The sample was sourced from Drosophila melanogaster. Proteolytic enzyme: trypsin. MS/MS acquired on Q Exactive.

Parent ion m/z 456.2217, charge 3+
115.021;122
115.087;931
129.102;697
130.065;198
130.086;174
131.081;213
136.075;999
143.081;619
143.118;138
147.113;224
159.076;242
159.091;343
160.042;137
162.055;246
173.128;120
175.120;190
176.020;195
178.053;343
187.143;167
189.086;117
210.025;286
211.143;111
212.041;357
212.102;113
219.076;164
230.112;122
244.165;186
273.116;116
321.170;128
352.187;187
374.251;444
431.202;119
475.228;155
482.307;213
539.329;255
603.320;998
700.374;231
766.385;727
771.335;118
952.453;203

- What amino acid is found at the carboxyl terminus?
  Lysine, K.

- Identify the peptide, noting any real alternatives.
  AASANWYGGDARK - 99%

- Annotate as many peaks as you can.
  {"136.08": "imm(Y)", "603.32": "y6+", "115.09": "a2+", "766.39": "y7+", "129.10": "y1-H2O+", "143.08": "b2+", "374.25": "y3+", "159.09": "imm(W)", "159.08": "internal-AS", "147.11": "y1+", "131.08": "internal-AS-CO", "952.45": "y8+", "130.09": "y1-NH3+", "230.11": "b3+", "212.10": "b3-H2O+"}

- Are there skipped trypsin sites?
  1 missed, following R12.

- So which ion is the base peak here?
  m/z 136.075 = imm(Y); the immonium ion of tyrosine.

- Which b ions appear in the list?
  b2 and b3.

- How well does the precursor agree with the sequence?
  The deviation from the calculated m/z of 456.2215 is +0.5 ppm.